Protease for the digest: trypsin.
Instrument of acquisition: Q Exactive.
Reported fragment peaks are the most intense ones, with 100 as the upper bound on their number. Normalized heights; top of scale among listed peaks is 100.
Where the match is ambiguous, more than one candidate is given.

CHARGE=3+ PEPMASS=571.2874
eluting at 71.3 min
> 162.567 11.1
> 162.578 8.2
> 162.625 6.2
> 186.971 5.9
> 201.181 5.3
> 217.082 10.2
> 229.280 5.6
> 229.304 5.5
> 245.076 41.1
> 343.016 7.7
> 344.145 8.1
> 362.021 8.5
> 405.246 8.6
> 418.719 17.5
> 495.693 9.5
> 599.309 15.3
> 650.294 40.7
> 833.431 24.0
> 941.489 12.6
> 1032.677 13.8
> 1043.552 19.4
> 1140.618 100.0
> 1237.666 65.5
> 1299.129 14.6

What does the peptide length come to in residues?
Residues: 15.

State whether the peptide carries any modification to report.
None.

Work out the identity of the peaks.
599.309	y5
833.431	y7 +PH
1043.552	y9 +PI
1140.618	y10 +P
1237.666	y11 +P
245.076	b2 +DE
344.145	b3 +V
217.082	a2
405.246	PPPI internal

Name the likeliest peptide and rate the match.
DEVMPPPIPHPPTER
Confidence: 0.99
Close rivals: n/a

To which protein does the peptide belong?
Striatin-interacting protein 1 homolog isoform X1 (LOC113092178, A0A6P6NXU0, Carassius auratus), residues 377 to 391; number of other genes with the same peptide: 1.

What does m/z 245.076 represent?
m/z 245.076: b2, the first 2 residues (DE), charge 1+.

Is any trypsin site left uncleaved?
Zero missed sites.